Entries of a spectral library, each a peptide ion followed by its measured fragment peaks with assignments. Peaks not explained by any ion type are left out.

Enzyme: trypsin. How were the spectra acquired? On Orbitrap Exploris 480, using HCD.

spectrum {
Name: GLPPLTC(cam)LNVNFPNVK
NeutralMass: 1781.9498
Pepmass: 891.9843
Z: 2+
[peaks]
120.08  0.02 immonium F
129.10  0.02 y1-H2O
143.12  0.03 a2
147.11  0.03 y1
171.11  0.01 b2
212.10  0.03 int(PN)
246.18  0.02 y2
268.16  0.02 b3
308.20  0.04 int(LPP)
311.17  0.02 int(PNV)
365.22  0.01 b4
409.24  0.02 int(PPLT)
440.25  0.02 y4-NH3
457.28  0.12 y4
604.34  0.03 y5
682.36  0.01 int(PPLTC(cam)L)
718.39  0.03 y6
758.40  0.05 y13++
797.92  0.03 y14-H2O++
798.42  0.05 y14-NH3++
806.93  1.00 y14++
817.45  0.01 y7
931.50  0.03 y8
1044.58  0.02 y9
1204.61  0.04 y10
1305.66  0.05 y11
1418.75  0.02 y12
1515.80  0.08 y13
1612.86  0.01 y14
}
ID confidence: 0.99

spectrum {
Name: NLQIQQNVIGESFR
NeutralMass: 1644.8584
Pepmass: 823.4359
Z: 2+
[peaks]
101.07  0.62 immonium Q
200.14  0.45 a2
228.13  0.34 b2
327.20  0.19 int(NVI)
356.19  0.70 b3
409.22  0.22 y3
469.28  0.15 b4
595.28  0.59 y5
700.87  0.15 y12-H2O++
708.36  0.48 y6
807.44  0.17 y7
921.48  0.47 y8
1049.54  0.50 y9
1160.57  0.17 y10-NH3
1177.59  1.00 y10
1290.67  0.69 y11
1418.74  0.20 y12
}
ID confidence: 0.99

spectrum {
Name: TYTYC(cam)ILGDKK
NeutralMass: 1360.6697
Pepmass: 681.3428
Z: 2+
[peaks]
129.10  0.21 y1-H2O
130.09  0.08 y1-NH3
133.04  0.03 immonium C(cam)
136.08  0.10 immonium Y
147.11  0.21 y1
237.12  1.00 a2
247.11  0.04 b2-H2O
265.12  0.33 b2
275.21  0.16 y2
348.15  0.07 b3-H2O
366.17  0.10 b3
425.15  0.04 int(TYC(cam))
447.26  0.13 y4
498.76  0.04 y8++
511.21  0.03 b4-H2O
538.23  0.03 int(TYC(cam)I)
540.28  0.05 y9-H2O++
549.29  0.18 y9++
560.34  0.11 y5
621.81  0.02 y10-H2O++
630.82  0.08 y10++
672.34  0.17 parent-H2O++
833.45  0.30 y7
996.52  0.30 y8
1079.55  0.03 y9-H2O
1097.56  0.65 y9
}
ID confidence: 0.99